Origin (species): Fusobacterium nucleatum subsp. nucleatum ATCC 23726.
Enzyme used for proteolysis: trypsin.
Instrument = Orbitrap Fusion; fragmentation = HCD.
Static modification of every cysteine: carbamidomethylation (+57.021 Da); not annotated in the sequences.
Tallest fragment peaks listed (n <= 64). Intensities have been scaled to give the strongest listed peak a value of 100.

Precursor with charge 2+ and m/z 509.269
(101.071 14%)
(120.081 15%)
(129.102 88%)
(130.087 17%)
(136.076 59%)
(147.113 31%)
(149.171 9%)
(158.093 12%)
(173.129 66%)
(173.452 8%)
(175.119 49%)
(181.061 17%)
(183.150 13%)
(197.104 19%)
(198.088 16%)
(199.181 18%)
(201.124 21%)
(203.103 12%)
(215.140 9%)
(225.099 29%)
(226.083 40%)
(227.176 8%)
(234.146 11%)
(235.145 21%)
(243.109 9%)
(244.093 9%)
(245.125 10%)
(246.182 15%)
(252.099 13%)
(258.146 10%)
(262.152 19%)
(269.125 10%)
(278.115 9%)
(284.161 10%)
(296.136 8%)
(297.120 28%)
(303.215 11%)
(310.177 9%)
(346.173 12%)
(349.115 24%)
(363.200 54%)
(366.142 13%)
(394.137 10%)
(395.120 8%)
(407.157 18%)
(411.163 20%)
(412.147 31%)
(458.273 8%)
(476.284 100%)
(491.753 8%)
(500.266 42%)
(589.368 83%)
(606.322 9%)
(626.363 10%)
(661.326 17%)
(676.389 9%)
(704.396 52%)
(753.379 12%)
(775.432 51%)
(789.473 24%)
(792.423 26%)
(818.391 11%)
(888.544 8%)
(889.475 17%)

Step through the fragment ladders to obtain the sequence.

The precursor ion (m/z 509.269, charge 2+) has a neutral mass of 1016.523 Da.

y ions: C-terminus first, starting mass water plus a proton (19.018):
y1 175.119: +156.101 = R
y2 262.152: +87.033 = S
y3 363.200: +101.048 = T
y4 476.284: +113.084 = L/I
y5 589.368: +113.084 = L/I
y6 704.396: +115.028 = D
y7 775.432: +71.036 = A
y8 889.475: +114.043 = N
From the end of the y ladder to the whole peptide (MH+): 128.06 = Q

With a calculated mass of 1016.525 Da, QNADILTSR is the matched peptide. Telling L from I takes more than these masses.

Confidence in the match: 0.99
Assigned peaks:
mz,ion
476.284,y4
589.368,y5
363.200,y3
704.396,y6
775.432,y7
175.119,y1
500.266,prec-H2O²⁺
226.083,b2-NH3
412.147,b4-NH3
225.099,b2-H2O
297.120,b3-NH3
411.163,b4-H2O
262.152,y2
199.181,internal-IL-CO
889.475,y8
101.071,a1
158.093,y1-NH3
346.173,y3-NH3
245.125,y2-NH3
215.140,internal-LT
243.109,b2
296.136,b3-H2O
458.273,y4-H2O
227.176,internal-IL